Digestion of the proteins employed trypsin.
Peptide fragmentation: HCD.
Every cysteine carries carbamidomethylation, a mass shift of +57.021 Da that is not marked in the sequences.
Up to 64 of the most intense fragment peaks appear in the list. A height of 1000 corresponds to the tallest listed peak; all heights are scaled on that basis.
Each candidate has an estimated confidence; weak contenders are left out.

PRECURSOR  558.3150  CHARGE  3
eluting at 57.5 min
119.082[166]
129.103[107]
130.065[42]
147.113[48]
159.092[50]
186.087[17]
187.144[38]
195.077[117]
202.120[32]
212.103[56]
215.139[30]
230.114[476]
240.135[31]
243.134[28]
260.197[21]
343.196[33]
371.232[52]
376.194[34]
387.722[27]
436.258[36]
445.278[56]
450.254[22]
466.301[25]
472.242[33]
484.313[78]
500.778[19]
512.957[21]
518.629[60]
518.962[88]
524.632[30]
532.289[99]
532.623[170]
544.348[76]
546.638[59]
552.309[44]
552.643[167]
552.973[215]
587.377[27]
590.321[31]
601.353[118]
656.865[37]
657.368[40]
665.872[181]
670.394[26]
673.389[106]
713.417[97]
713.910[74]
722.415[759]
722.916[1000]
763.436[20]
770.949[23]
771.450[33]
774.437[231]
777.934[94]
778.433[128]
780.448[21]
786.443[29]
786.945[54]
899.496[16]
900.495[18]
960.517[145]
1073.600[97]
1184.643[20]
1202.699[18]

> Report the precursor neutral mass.
First m/z − 1.00728, then × 3: 1671.923 Da.

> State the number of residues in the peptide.
Length: 14 residues.

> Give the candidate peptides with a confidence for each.
1. TQIEKLWTEVNALK, almost certain

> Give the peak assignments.
722.916 -> y12^2+i | 722.415 -> y12^2 | 230.114 -> b2 | 774.437 -> y7 | 552.973 -> prec-NH3^3+i | 665.872 -> y11^2 | 552.643 -> prec-NH3^3 | 960.517 -> y8 | 778.433 -> y13-NH3^2+i | 601.353 -> y10^2 | 129.103 -> y1-H2O | 673.389 -> y6 | 1073.600 -> y9 | 713.417 -> b6 | 777.934 -> y13-NH3^2 | 484.313 -> int. IEKL | 544.348 -> y5 | 445.278 -> y4 | 212.103 -> b2-H2O | 371.232 -> int. IEK | 159.092 -> Imm-W | 147.113 -> y1 | 552.309 -> prec-H2O^3 | 657.368 -> y11-H2O^2+i | 656.865 -> y11-H2O^2 | 472.242 -> b4 | 343.196 -> b3 | 202.120 -> a2 | 215.139 -> int. IE-CO | 524.632 -> y13^3 | 786.443 -> y13^2 | 243.134 -> int. IE | 387.722 -> y7^2 | 450.254 -> b7^2 | 260.197 -> y2 | 500.778 -> b8^2 | 900.495 -> b7+i | 186.087 -> int. NA | 899.496 -> b7